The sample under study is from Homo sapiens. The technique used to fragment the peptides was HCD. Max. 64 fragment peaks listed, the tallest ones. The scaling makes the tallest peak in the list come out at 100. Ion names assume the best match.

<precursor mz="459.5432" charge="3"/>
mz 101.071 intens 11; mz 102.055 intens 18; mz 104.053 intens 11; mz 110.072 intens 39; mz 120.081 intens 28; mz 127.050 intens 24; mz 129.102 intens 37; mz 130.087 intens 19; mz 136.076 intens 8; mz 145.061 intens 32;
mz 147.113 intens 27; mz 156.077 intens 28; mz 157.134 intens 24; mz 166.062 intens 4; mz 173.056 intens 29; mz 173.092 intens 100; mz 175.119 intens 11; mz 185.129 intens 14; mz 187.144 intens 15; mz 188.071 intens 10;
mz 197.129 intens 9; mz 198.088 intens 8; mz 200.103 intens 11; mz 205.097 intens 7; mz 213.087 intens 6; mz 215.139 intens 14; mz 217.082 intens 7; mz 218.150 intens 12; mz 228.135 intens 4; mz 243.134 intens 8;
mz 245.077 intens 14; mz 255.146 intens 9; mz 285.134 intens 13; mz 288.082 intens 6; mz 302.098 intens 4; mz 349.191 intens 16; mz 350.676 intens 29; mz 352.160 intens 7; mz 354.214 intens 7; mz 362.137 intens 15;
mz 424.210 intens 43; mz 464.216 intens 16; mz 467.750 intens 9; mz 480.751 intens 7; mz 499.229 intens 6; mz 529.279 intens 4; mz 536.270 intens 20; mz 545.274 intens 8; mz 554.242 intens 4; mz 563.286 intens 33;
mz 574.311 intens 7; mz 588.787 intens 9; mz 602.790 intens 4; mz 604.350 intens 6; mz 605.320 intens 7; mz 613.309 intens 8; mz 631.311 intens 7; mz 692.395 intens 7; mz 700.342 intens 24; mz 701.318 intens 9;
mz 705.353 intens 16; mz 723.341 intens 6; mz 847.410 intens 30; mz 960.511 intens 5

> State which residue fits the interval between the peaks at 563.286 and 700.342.
Gap: 137.056 | Match: histidine (H) | Residue mass: 137.059

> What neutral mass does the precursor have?
Neutral mass = 3 × (m/z − 1.00728) = 1375.608 Da.

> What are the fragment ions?
y(1)+ (147.113) | y(2)+ (218.150) | y(3)+ (349.191) | y(4)+ (464.216) | y(5)+ (563.286) | y(6)+ (700.342) | y(6)++ (350.676) | y(7)+ (847.410) | y(7)++ (424.210) | y(8)++ (480.751) | y(9)++ (545.274) | y(10)++ (602.790) | b(2)+ (173.056) | b(3)+ (288.082) | y(1)-H2O+ (129.102) | y(1)-NH3+ (130.087) | y(9)-H2O++ (536.270) | a(2)+ (145.061) | internal EI-CO (215.139) | internal DE-CO (217.082) | internal EI (243.134) | internal DE (245.077) | internal FH (285.134) | internal GDE (302.098) | internal HVD (352.160) | internal FHVD (499.229) | imm E (102.055) | imm M (104.053) | imm H (110.072) | imm F (120.081)

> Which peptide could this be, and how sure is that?
DGDEIFHVDMAK
Assignment confidence: 99%
Could also be: -

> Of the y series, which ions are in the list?
y1, y2, y3, y4, y5, y6, y7, y8, y9 and y10.